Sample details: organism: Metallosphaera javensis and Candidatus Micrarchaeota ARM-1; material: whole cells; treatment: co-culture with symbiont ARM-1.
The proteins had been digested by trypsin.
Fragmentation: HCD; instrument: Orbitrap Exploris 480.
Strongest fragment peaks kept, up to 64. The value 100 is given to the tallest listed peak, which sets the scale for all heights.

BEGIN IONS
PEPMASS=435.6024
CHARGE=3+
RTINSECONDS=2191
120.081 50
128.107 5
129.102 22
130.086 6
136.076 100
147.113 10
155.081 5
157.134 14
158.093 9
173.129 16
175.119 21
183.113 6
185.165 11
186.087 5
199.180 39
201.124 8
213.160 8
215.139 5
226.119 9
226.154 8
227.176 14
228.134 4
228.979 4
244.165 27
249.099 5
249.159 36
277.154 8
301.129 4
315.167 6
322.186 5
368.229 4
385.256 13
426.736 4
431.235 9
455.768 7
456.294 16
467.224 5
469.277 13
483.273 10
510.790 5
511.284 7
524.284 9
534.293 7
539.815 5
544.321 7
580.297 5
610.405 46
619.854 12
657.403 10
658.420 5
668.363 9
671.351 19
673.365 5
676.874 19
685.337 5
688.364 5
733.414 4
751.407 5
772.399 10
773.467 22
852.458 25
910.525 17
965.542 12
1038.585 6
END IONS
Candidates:
1. LLIITTRPYSK (confidence 99%)
Theoretical neutral mass: 1303.7864 Da
Share of listed intensity explained: 30%
Bond coverage: 5 of 10
Observed mass: 1303.785 Da
Residues whose order the peaks leave open: T6-S10
Marked peaks: 129.10 [y1-H2O], 130.09 [y1-NH3], 136.08 [Y immonium], 147.11 [y1], 199.18 [a2], 227.18 [b2], 426.74 [y7^2+], 483.27 [y8^2+], 539.82 [y9^2+], 751.41 [y6], 852.46 [y7], 965.54 [y8]
Likely also present: LYLNSLQHYPKPLR [z=4] - 175.12 [y1], 277.15 [b2], 385.26 [y3], 610.41 [y5], 773.47 [y6], 910.53 [y7], 1038.59 [y8]